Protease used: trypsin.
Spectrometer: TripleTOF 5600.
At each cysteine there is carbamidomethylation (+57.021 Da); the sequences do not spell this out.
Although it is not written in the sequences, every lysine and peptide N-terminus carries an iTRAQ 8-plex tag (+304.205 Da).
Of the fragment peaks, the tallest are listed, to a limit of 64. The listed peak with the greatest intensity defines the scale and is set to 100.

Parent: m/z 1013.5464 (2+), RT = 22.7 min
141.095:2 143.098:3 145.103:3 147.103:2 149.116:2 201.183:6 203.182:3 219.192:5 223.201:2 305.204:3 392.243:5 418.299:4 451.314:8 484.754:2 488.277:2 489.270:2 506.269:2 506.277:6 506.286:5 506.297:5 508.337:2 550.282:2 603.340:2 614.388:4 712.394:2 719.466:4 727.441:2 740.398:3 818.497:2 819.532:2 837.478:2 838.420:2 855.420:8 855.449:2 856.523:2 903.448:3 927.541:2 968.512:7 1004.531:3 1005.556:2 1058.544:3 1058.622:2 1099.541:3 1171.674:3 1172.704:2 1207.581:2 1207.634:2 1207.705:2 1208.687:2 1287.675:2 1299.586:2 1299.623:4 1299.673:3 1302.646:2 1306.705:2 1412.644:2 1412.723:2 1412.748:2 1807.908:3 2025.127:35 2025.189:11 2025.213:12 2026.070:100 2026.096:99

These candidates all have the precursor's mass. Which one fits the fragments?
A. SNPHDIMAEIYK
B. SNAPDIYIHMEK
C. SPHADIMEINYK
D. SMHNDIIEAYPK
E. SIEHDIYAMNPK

The answer is A. Ion types: b and y; matched: 17 for A, 3 for B, 4 for C, 2 for D and 2 for E.

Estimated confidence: firm
Explained peaks:
b1 392.243
y1 451.314
b6++ 484.754
b2-H2O 488.277
b2-NH3 489.270
b2 506.286
b7++ 550.282
b3 603.340
y2 614.388
y9++ 712.394
b4 740.398
b5 855.420
y4 856.523
y5 927.541
b6 968.512
precursor-H2O++ 1004.531
b7 1099.541
y7 1171.674
b9 1299.623
b10 1412.723
precursor 2026.096